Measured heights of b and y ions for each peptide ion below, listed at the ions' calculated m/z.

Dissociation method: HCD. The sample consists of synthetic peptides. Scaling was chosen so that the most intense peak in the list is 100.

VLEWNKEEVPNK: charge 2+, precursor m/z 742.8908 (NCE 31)
147.11 9 y1
213.16 30 b2
261.16 14 y2
342.20 18 b3
358.21 100 y3
457.28 16 y4
514.76 1 b8(2+)
528.28 4 b4
572.29 13 y9(2+)
586.32 6 y5
636.81 19 y10(2+)
642.32 5 b5
693.36 19 y11(2+)
715.36 12 y6
843.46 10 y7
899.46 5 b7
957.50 18 y8
1028.50 22 b8
1127.57 27 b9
1143.58 16 y9
1272.62 15 y10
1338.67 2 b11

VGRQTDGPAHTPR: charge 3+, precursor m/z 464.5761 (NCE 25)
255.64 15 y4(2+)
272.17 5 y2
329.17 1 b6(2+)
339.69 9 y6(2+)
357.68 3 b7(2+)
368.20 100 y7(2+)
373.22 16 y3
406.21 5 b8(2+)
441.73 3 b9(2+)
510.28 25 y4
560.78 3 b11(2+)
581.32 9 y5
646.83 5 y12(2+)
657.33 63 b6
678.37 3 y6
714.35 15 b7
735.39 3 y7
882.44 11 b9

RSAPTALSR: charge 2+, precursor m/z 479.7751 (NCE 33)
175.12 93 y1
244.14 14 b2
262.15 10 y2
315.18 14 b3
322.69 14 y6(2+)
349.20 3 b7(2+)
358.21 14 y7(2+)
375.24 7 y3
392.72 7 b8(2+)
446.27 7 y4
513.28 21 b5
547.32 7 y5
584.32 83 b6
644.37 52 y6
697.40 62 b7
715.41 45 y7
784.43 48 b8
802.44 100 y8

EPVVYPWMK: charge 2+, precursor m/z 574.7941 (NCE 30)
147.11 7 y1
278.15 15 y2
326.17 1 b3
362.68 2 y5(2+)
464.23 11 y3
510.27 6 y8(2+)
561.29 100 y4
724.35 89 y5
823.42 37 y6
922.49 26 y7

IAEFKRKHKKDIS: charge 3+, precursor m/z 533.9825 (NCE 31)
106.05 4 y1
185.13 20 b2
219.13 4 y2
314.17 2 b3
437.27 2 b7(2+)
462.26 4 y4
569.85 2 b9(2+)
570.35 7 y9(2+)
590.35 7 y5
633.89 4 b10(2+)
643.89 22 y10(2+)
691.41 44 b11(2+)
708.41 62 y11(2+)
727.41 2 y6
743.93 100 y12(2+)
747.95 9 b12(2+)

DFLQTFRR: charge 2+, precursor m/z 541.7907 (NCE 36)
175.12 47 y1
263.10 54 b2
290.17 4 y4(2+)
331.22 2 y2
354.20 9 y5(2+)
376.19 10 b3
410.74 20 y6(2+)
478.29 4 y3
484.28 100 y7(2+)
504.25 2 b4
579.34 11 y4
605.29 1 b5
707.39 12 y5
820.48 6 y6
908.46 7 b7

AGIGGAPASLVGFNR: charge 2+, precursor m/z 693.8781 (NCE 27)
175.12 2 y1
242.15 4 b3
289.16 3 y2
299.17 7 b4
356.19 6 b5
427.23 29 b6
436.23 2 y3
480.77 26 y9(2+)
493.25 15 y4
516.29 3 y10(2+)
524.28 2 b7
573.31 4 y12(2+)
592.32 9 y5
595.32 2 b8
629.85 5 y13(2+)
705.40 4 y6
792.44 7 y7
795.44 1 b10
863.47 4 y8
894.50 2 b11
960.53 100 y9
1031.56 6 y10
1088.58 9 y11
1145.61 15 y12

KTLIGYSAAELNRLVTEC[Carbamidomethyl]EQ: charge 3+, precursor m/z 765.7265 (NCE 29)
147.08 100 y1
276.12 6 y2
343.23 3 b3
436.15 25 y3
456.32 7 b4
565.19 3 y4
666.24 11 y5
676.40 4 b6
709.39 15 b13(2+)
765.94 53 b14(2+)
815.47 57 b15(2+)
834.47 7 b8
865.99 11 b16(2+)
905.51 3 b9
930.51 33 b17(2+)
1010.53 14 b18(2+)
1034.55 5 b10
1075.05 24 b19(2+)

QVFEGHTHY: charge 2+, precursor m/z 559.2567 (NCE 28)
182.08 49 y1
228.13 27 b2
307.64 2 y5(2+)
319.14 22 y2
372.16 5 y6(2+)
375.20 6 b3
420.19 16 y3
445.69 28 y7(2+)
468.72 18 b8(2+)
495.23 4 y8(2+)
557.25 8 y4
614.27 46 y5
698.33 3 b6
743.31 29 y6
890.38 100 y7
936.43 5 b8
989.45 7 y8

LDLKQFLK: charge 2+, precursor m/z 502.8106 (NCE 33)
147.11 63 y1
229.12 44 b2
260.20 19 y2
332.21 9 y5(2+)
342.20 6 b3
388.76 100 y6(2+)
407.27 24 y3
446.27 64 y7(2+)
470.30 4 b4
535.32 47 y4
598.36 18 b5
663.42 71 y5
745.42 38 b6
776.50 57 y6
858.51 12 b7
891.53 64 y7

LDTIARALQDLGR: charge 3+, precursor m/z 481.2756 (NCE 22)
229.12 21 b2
330.17 5 b3
345.22 3 y3
460.25 5 y4
464.77 3 y8(2+)
491.79 1 b9(2+)
500.29 36 y9(2+)
556.83 22 y10(2+)
588.31 5 y5
607.35 100 y11(2+)
664.87 46 y12(2+)
741.43 2 b7

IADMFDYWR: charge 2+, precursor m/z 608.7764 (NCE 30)
175.12 13 y1
185.13 51 b2
300.16 65 b3
361.20 8 y2
431.20 2 b4
459.20 2 y6(2+)
524.26 34 y3
639.29 34 y4
786.36 57 y5
917.40 35 y6
1032.42 100 y7
1103.46 60 y8